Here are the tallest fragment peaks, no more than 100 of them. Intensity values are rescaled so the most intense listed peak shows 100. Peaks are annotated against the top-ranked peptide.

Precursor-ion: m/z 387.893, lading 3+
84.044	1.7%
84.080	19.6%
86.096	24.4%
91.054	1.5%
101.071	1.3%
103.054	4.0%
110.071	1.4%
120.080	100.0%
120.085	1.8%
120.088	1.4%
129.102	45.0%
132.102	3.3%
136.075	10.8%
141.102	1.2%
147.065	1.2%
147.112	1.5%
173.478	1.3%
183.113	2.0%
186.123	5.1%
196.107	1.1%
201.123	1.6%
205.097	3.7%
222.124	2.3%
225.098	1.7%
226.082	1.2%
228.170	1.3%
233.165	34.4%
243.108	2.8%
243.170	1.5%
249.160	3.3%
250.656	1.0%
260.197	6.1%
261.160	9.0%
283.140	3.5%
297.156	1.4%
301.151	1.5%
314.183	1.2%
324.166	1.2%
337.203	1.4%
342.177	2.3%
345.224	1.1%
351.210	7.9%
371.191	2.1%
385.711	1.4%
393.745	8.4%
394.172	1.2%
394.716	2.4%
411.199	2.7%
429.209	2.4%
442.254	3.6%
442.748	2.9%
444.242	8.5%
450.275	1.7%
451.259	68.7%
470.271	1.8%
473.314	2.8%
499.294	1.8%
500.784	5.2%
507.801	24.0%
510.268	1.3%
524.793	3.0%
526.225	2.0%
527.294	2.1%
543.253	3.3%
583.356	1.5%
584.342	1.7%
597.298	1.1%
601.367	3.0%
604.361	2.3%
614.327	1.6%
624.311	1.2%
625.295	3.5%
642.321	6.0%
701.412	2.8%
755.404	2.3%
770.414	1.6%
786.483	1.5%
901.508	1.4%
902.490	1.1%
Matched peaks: 132.10 (y1 +L) | 260.20 (y2 +K) | 601.37 (y5 +QNV) | 786.48 (y7 +GK) | 393.75 (y7 2+) | 901.51 (y8 +D) | 451.26 (y8 2+) | 507.80 (y9 2+ +L) | 261.16 (b2 +FL) | 243.17 (y2-NH3) | 584.34 (y5-NH3) | 442.25 (y8-H2O 2+) | 442.75 (y8-NH3 2+) | 233.17 (a2) | 186.12 (internal GK) | 228.17 (internal VK) | 243.11 (internal QN) | 301.15 (internal DGK) | 314.18 (internal GKQ) | 342.18 (internal QNV) | 429.21 (internal DGKQ) | 470.27 (internal KQNV) | 84.04 (Imm-Q-NH3) | 84.08 (Imm-K-NH3) | 86.10 (Imm-L/I) | 101.07 (Imm-Q) | 120.08 (Imm-F)
Possible sequences:
* FLDGKQNVKL - secure
Molecular formula: C53H88N14O15 | Theoretical neutral mass: 1160.6554 Da | Explained intensity: 66% | Bond coverage: 6 of 9 | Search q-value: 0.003 | Observed mass: 1160.657 Da

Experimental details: The material is from Homo sapiens. Protease treatment was omitted before the peptides were measured. Measured on Orbitrap Fusion (HCD).